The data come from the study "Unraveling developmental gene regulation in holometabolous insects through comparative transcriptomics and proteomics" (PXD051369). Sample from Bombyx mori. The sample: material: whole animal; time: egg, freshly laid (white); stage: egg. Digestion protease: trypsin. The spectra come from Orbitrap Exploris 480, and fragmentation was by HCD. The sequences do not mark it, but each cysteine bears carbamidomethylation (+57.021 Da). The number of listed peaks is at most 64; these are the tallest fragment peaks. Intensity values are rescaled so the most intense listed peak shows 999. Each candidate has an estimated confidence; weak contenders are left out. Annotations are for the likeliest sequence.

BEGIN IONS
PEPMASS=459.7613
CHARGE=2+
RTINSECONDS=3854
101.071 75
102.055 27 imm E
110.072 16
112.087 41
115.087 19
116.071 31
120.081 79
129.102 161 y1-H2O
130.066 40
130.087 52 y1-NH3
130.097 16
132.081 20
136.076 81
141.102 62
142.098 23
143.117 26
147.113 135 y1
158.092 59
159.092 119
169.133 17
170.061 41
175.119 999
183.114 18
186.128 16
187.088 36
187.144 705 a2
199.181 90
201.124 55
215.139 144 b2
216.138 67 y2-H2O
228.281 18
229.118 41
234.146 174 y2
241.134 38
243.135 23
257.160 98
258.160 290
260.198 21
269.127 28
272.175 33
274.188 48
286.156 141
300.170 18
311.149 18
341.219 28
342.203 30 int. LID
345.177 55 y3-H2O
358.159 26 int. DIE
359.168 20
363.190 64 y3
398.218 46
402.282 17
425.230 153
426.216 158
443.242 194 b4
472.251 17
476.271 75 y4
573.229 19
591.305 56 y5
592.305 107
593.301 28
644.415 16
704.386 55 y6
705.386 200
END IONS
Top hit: TLIDIESK (prob. 99%)
Modifications: none; Calculated monoisotopic mass: 917.5070 Da; Mass error: +1.2 ppm; Matched intensity: 36%; Bond coverage: 6 of 7; Observed mass: 917.508 Da